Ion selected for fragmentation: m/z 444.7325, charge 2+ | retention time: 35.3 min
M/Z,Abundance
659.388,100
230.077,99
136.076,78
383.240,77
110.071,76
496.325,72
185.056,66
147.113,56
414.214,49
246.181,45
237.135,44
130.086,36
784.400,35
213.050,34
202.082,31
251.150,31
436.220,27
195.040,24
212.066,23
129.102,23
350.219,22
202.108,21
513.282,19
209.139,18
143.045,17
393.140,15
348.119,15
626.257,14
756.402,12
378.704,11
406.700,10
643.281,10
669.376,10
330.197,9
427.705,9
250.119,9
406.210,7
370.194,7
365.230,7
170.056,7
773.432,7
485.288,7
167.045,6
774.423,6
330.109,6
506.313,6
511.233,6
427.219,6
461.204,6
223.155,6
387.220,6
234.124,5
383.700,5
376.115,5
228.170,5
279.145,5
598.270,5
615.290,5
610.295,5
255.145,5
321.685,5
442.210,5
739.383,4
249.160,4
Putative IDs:
1) DNYLHVK, 99%
Modifications: none | Chemical formula: C40H61N11O12 | Monoisotopic mass: 887.4501 Da | Precursor mass error: +0.4 ppm | Explained intensity: 77% | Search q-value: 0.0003 | From protein: Cystatin domain-containing protein (RvY_11235-1, A0A1D1VFF2) | Protein's organism: Ramazzottius varieornatus | Neutral mass: 887.450 Da | Order not shown by the fragments: none
Identified fragments: 659.388 [y5] | 230.077 [b2] | 136.076 [Y immonium] | 383.240 [y3] | 110.071 [H immonium] | 496.325 [y4] | 147.113 [y1] | 414.214 [int(YLH)] | 246.181 [y2] | 237.135 [int(HV)] | 130.086 [y1-NH3] | 213.050 [b2-NH3] | 202.082 [a2] | 251.150 [int(LH)] | 436.220 [p-NH3++] | 212.066 [b2-H2O] | 129.102 [y1-H2O] | 350.219 [int(LHV)] | 513.282 [int(YLHV)] | 209.139 [int(HV-CO)] | 393.140 [b3] | 626.257 [b5-NH3] | 756.402 [y6-NH3] | 378.704 [y6-NH3++] | 643.281 [b5] | 330.197 [y5++] | 365.230 [y3-H2O] | 773.432 [y6] | 223.155 [int(LH-CO)] | 387.220 [y6++] | 376.115 [b3-NH3] | 228.170 [y2-H2O] | 615.290 [a5] | 321.685 [y5-NH3++]

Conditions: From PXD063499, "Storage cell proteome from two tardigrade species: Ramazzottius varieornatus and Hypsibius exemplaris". Organisms in this study: Ramazzottius varieornatus and Hypsibius exemplaris. Sample details: material: storage cells; treatment: starved 48 h. Enzyme: trypsin. Instrument: Orbitrap Exploris 480 (fragmentation by HCD).